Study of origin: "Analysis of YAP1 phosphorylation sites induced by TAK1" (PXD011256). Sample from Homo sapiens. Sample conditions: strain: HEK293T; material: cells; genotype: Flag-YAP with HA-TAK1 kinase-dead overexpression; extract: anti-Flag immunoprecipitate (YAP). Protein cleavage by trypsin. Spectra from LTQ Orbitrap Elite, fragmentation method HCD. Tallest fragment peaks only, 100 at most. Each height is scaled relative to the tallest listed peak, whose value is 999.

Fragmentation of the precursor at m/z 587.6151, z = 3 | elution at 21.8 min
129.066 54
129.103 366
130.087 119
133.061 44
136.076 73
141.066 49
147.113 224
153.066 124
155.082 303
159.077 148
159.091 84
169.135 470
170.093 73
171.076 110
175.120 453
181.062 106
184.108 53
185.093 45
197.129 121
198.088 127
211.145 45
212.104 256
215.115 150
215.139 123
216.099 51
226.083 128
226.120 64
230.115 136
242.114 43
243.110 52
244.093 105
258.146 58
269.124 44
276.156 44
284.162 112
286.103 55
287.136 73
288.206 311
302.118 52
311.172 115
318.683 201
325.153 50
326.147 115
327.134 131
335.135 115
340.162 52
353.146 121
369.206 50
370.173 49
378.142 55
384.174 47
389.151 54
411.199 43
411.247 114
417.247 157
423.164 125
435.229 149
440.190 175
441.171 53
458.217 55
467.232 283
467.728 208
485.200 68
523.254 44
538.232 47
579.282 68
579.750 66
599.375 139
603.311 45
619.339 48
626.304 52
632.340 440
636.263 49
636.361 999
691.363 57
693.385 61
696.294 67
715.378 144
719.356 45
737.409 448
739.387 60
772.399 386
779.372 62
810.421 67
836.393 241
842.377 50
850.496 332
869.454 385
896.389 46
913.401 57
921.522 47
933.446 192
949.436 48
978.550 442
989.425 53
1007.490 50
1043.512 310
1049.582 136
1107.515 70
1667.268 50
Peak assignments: 175.120 y1, 198.088 b3-18, 216.099 b3, 242.114 internal-SPG, 269.124 internal-GTQ-18, 284.162 internal-PVS, 287.136 internal-GTQ, 288.206 y2, 302.118 internal-PGM(+15.99), 311.172 internal-NPV, 326.147 b4-18, 327.134 b4-17, 340.162 internal-QNP, 389.151 internal-SPGM(+15.99), 417.247 y3, 435.229 y8-64^2, 440.190 b5-18, 441.171 b5-17, 458.217 y8-18^2, 467.232 y8^2, 538.232 b6-17, 632.340 y5, 715.378 y6-64, 772.399 y7-64, 779.372 y6, 836.393 y7, 869.454 y8-64, 933.446 y8, 1043.512 y10-64, 1107.515 y10
Putative peptide: GGTQNPVSSPGM(+15.99)SQELR
Probability: 99%
Alternatives: none
Chemical formula: C70H117N23O28S
Monoisotopic mass: 1759.8159 Da
Matched intensity: 36%
Protein: Transcriptional coactivator YAP1 (YAP1, P46937)
Species: Homo sapiens
Neutral mass: 1759.823 Da
Peptide ends: one end was not made by the enzyme